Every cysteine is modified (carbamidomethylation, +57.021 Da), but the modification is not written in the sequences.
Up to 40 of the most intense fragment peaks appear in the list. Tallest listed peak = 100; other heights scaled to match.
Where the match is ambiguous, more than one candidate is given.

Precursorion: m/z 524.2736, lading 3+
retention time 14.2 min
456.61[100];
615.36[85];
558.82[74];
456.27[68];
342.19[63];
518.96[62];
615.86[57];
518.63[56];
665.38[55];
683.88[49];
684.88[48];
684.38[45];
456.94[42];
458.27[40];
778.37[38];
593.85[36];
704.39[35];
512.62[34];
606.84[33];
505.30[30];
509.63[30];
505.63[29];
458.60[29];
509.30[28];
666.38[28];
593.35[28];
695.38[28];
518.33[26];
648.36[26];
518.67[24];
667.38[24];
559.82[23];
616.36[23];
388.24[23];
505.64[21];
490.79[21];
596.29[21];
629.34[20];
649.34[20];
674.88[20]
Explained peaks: 342.19 = b3, 456.61 = y12^3+, 505.63 = y13^3+, 518.63 = parent-H2O^3+, 558.82 = y10^2+, 615.36 = y11^2+, 648.36 = y6-NH3, 665.38 = y6, 666.38 = y6 M+1, 683.88 = y12^2+, 695.38 = b13^2+, 778.37 = b7
Peptide call: GFHLHGEKGKLGQY [firm]
PTMs: none | Monoisotopic mass: 1569.8052 Da | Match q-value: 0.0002 | Source protein: Na(+)/H(+) exchange regulatory cofactor NHE-RF1 (NHERF1, O14745) | Taxon: Homo sapiens | Measured neutral mass: 1569.799 Da | Residues the ladder does not order: H5-E7, G9-Q13

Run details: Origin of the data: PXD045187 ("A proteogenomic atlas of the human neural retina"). The sample is from Homo sapiens. The sample: material: neural retina; clinical group: healthy (no visual impairment). Proteolysis was carried out with chymotrypsin. Instrument of acquisition: timsTOF Pro 2. Fragments were measured at unit resolution, so match them within 0.5 m/z.